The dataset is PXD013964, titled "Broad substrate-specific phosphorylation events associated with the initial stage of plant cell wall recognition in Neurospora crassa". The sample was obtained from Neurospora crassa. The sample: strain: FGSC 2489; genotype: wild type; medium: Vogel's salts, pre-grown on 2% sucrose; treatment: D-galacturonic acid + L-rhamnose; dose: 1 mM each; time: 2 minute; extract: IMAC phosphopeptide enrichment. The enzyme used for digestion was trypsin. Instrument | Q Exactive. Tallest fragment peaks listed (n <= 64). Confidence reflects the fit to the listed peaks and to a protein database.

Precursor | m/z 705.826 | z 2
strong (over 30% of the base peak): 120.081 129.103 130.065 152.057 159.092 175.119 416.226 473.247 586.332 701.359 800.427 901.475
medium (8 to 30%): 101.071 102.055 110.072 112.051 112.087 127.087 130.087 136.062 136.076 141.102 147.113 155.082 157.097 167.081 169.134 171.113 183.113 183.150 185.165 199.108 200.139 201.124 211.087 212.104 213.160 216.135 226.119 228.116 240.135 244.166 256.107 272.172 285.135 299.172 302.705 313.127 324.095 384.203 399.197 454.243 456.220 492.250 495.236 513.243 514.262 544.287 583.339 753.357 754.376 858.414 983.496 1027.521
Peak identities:
175.119 y1+ +R
416.226 y4+ +PGS
473.247 y5+ +G
586.332 y6+ +L
701.359 y7+ +D
800.427 y8+ +V
901.475 y9+ +T
157.097 b2+ +VG
324.095 b3+ +S(+79.97)
399.197 y4-NH3+
456.220 y5-NH3+
226.119 b3-H3PO4+
513.243 b5-H3PO4+
129.103 a2+
127.087 internal GP-CO
155.082 internal GP
171.113 internal LG
183.113 internal TV-H2O
201.124 internal TV
212.104 internal GPG
112.087 imm R-NH3
159.092 imm W
Sequence: VGS(+79.97)WTVDLGPGSR
Certainty: very high
Modifications: phosphorylation on S3; Formula: C58H92N17O22P; Theoretical neutral mass: 1409.6340 Da; Explained intensity: 53%; Cleavages seen: 9 of 12; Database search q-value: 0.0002; Observed mass: 1409.637 Da; Residues whose order the peaks leave open: V1-G2, P10-S12